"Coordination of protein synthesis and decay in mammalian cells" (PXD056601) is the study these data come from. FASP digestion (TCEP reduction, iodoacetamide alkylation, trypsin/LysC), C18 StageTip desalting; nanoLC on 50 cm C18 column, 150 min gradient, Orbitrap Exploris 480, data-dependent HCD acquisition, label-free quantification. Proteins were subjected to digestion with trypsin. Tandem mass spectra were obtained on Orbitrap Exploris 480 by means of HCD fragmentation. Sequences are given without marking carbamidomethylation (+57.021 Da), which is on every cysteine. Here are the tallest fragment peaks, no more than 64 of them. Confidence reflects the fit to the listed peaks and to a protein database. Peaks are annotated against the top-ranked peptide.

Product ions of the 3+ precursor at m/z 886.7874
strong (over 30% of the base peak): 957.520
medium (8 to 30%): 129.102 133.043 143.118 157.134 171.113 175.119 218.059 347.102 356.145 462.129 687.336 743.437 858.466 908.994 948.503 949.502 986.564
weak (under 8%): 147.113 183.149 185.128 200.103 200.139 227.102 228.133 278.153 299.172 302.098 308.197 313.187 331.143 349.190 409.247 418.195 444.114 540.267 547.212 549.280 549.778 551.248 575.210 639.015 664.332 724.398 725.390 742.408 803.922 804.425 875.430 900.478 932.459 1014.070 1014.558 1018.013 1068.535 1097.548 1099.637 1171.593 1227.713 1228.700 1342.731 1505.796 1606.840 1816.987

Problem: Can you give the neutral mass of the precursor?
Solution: Computed: 2657.340 Da. Method: (m/z − 1.00728) × 3.

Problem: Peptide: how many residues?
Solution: The peptide has 23 residues.

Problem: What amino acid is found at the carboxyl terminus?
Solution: R, arginine.

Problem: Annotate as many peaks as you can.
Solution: {"175.119": "y(1) +R", "743.437": "y(6)", "858.466": "y(7) +D", "986.564": "y(8) +K", "1099.637": "y(9) +L", "1227.713": "y(10) +Q", "1342.731": "y(11) +D", "1505.796": "y(12) +Y", "1606.840": "y(13) +T", "803.922": "y(13) 2+", "1816.987": "y(15) +PL", "908.994": "y(15) 2+", "957.520": "y(16) 2+ +P", "1014.070": "y(17) 2+ +L", "171.113": "b(2) +AV", "331.143": "b(3) +C", "900.478": "y(15)-NH3 2+", "143.118": "a(2)", "200.139": "int(LN-CO)", "218.059": "int(CG)", "228.133": "int(LN)", "302.098": "int(GED)", "308.197": "int(LPP)", "347.102": "int(CGE)", "409.247": "int(PPLT)", "462.129": "int(CGED)", "687.336": "int(PPLTYD)", "133.043": "imm(C(cam))", "804.425": "y(13) 2+ iso1"}

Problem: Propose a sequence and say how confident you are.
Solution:
  AVCGEDLPPLTYDQLKDLNLLDR - confident

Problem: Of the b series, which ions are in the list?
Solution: b2 and b3.

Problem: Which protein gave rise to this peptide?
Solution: Lanosterol 14-alpha demethylase (Cyp51a1, Q8K0C4), residues 343 to 365.

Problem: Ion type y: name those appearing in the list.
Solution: y1, y6, y7, y8, y9, y10, y11, y12, y13, y15, y16 and y17.

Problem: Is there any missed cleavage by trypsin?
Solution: It contains 1, located after K16.